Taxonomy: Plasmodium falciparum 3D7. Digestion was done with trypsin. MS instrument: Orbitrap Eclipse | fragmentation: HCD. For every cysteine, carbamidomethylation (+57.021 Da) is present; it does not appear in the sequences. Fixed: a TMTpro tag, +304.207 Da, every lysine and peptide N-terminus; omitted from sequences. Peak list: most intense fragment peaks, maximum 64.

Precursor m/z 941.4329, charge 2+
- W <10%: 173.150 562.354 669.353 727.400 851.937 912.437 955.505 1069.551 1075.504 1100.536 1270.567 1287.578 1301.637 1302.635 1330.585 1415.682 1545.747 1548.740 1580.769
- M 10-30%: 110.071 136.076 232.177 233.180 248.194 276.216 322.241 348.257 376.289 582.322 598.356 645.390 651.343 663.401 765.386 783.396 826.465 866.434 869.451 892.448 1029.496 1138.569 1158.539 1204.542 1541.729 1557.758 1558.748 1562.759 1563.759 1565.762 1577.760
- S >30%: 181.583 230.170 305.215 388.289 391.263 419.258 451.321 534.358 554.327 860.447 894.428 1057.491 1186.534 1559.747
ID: NYS(+79.97)NEYEM(+15.99)K
ID confidence: probable
Alternative assignments: nothing close
PTMs: phosphorylation on S3 and oxidation on M8; Molecular formula: C66[13C]14H123N14[15N]4O29PS; Calculated mass: 1880.8513 Da; Precursor mass error: -0.0 ppm; Explained intensity: 45%; Cleavages seen: 5 of 8; Organism: Plasmodium falciparum; Order not shown by the fragments: S3-Y6
Fragment ions: y1+ = 451.321, y2+ = 598.356, y3+ = 727.400, b1+ = 419.258, b2+ = 582.322, y2-CH4SO+ = 534.358, y3-CH4SO+ = 663.401, y4-CH4SO+ = 826.465, y5-CH4SO+ = 955.505, y6-CH4SO+ = 1069.551, b3-H3PO4+ = 651.343, b4-H3PO4+ = 765.386, b5-H3PO4+ = 894.428, b6-H3PO4+ = 1057.491, b7-H3PO4+ = 1186.534, a1+ = 391.263, a2+ = 554.327, precursor-H3PO4++ = 892.448, imm. Y = 136.076, whole tag = 305.215